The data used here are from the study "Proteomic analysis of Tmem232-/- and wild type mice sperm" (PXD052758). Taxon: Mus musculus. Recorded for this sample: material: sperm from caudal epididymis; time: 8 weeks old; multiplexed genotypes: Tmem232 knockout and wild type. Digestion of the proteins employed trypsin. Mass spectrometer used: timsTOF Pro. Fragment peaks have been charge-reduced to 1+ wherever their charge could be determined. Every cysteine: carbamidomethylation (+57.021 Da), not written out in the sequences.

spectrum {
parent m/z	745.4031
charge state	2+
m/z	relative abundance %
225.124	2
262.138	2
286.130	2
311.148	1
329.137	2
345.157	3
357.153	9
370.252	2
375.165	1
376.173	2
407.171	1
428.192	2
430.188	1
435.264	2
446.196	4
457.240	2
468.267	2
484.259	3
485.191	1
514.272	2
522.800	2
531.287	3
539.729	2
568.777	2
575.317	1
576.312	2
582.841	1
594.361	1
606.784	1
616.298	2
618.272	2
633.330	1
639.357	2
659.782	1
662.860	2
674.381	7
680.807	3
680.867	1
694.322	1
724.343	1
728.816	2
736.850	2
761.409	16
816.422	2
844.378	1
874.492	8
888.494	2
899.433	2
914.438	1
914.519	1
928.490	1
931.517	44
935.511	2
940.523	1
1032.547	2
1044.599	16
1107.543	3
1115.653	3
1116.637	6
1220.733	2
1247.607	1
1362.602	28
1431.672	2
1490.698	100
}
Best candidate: TSWAIGLSVTDLAR - very strong
Modifications: none | Theoretical neutral mass: 1488.7936 Da | Precursor mass error: -1.3 ppm | Share of listed intensity explained: 36% | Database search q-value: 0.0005 | Measured neutral mass: 1488.792 Da
Fragment annotation:
mz,ion
345.16,internal SWA
357.15,b3-H2O
375.17,b3
428.19,b4-H2O
446.20,b4
457.24,y4-NH3
522.80,y10++
575.32,y5
616.30,b6
674.38,y6
761.41,y7
816.42,b8
874.49,y8
931.52,y9
1044.60,y10
1115.65,y11